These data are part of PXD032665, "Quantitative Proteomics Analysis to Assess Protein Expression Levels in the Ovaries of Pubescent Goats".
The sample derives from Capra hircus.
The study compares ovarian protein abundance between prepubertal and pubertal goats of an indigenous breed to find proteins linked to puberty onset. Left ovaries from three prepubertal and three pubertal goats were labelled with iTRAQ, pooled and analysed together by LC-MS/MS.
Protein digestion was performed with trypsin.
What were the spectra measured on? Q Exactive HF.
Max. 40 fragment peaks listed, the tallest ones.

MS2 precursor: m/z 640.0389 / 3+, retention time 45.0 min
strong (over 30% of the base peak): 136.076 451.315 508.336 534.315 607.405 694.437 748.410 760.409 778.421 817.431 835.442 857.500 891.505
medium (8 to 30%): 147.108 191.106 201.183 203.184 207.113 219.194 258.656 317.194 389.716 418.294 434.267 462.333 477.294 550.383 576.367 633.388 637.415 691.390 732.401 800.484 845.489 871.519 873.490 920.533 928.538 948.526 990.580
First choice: no reliable match
Observed mass: 1917.095 Da